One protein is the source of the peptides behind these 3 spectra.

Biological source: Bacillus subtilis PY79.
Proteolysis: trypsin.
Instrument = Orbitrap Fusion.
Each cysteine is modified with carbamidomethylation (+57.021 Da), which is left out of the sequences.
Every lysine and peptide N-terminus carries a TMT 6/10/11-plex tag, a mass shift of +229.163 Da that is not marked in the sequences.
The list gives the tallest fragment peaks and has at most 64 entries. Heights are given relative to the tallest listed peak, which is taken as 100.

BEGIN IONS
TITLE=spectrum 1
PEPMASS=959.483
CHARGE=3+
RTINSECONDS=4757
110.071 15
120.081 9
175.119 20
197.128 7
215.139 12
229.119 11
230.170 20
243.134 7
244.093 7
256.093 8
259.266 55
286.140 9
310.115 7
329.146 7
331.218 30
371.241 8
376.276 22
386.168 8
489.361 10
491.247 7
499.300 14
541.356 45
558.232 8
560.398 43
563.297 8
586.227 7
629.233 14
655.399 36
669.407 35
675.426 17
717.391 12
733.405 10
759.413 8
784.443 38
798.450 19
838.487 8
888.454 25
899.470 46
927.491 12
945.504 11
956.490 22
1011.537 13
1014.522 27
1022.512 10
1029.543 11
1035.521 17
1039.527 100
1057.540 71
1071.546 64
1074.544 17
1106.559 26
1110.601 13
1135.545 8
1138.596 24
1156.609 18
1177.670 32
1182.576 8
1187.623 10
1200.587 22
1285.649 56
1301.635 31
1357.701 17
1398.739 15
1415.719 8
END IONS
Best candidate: TPINEDGTVEIITEGSEEGLQIM(ox)R [secure]
Peak labels: {"y_1": 175.119, "internal IT-H2O": 197.128, "internal IT": 215.139, "internal VE": 229.119, "intact tag": 230.170, "internal EI": 243.134, "internal NE": 244.093, "b_1": 331.218, "y_3-CH4SO": 371.241, "y_4-CH4SO": 499.300, "b_3": 541.356, "y_4": 563.297, "b_4": 655.399, "y_6-CH4SO": 669.407, "y_6": 733.405, "b_5": 784.443, "y_7-CH4SO": 798.450, "b_6": 899.470, "y_8-CH4SO": 927.491, "b_7": 956.490, "y_9-CH4SO": 1014.522, "a_8": 1029.543, "b_8-H2O": 1039.527, "b_8": 1057.540, "y_10-CH4SO": 1071.546, "y_10": 1135.545, "b_9-H2O": 1138.596, "b_9": 1156.609, "y_11-CH4SO": 1200.587, "b_10": 1285.649, "y_12-CH4SO": 1301.635, "b_11": 1398.739}

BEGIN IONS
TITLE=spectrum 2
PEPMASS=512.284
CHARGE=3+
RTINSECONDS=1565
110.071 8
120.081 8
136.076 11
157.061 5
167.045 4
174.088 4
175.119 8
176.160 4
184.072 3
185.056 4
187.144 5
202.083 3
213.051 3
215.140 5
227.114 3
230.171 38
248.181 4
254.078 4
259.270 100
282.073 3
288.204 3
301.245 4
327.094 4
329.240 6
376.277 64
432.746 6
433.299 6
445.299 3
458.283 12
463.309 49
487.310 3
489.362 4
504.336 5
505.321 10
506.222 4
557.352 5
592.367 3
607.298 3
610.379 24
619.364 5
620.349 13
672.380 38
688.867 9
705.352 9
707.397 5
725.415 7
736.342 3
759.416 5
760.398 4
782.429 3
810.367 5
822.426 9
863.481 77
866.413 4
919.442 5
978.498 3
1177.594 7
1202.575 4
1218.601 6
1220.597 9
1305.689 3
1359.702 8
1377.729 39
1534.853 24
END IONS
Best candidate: VEVDSRDEK [probable]
Peak labels: {"intact tag": 230.171, "a_1": 301.245, "b_1": 329.240, "y_1": 376.277, "b_2": 458.283, "y_2-H2O": 487.310, "y_2": 505.321, "b_3": 557.352, "y_3": 620.349, "b_4": 672.380, "b_5": 759.416, "y_5": 863.481, "prec": 1534.853}

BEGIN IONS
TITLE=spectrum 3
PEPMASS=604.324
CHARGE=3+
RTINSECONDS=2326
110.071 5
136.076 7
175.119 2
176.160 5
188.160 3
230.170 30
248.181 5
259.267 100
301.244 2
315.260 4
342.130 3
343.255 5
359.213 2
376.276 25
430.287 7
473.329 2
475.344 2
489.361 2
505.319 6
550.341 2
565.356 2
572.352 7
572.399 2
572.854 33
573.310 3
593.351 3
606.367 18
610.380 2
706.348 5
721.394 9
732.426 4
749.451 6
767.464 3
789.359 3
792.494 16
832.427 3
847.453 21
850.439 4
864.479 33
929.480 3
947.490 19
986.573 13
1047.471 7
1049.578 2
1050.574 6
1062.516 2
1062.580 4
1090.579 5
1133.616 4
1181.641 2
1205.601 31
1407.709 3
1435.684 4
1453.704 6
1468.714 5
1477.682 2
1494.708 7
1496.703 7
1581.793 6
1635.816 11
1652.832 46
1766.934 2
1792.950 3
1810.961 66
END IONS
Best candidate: LSYRDPEDTEK [secure]
Peak labels: {"Y immonium": 136.076, "intact tag": 230.170, "a_1": 315.260, "internal DPE": 342.130, "b_1": 343.255, "y_1": 376.276, "b_2": 430.287, "y_2": 505.319, "a_3": 565.356, "b_3": 593.351, "y_3": 606.367, "y_4": 721.394, "b_4-NH3": 732.426, "b_4": 749.451, "y_5-H2O": 832.427, "b_5-NH3": 847.453, "y_5": 850.439, "b_5": 864.479, "y_6-H2O": 929.480, "y_6": 947.490, "y_7": 1062.516, "a_7": 1062.580, "b_7": 1090.579, "b_8": 1205.601, "b_10": 1435.684, "y_10": 1468.714, "prec": 1810.961}

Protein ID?
Threonine--tRNA ligase 1 (thrS, P18255).

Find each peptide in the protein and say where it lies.
TPINEDGTVEIITEGSEEGLQIMR (52-75), LSYRDPEDTEK (424-434), VEVDSRDEK (578-586).

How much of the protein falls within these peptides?
Covered: 44 of 643 residues = 7%.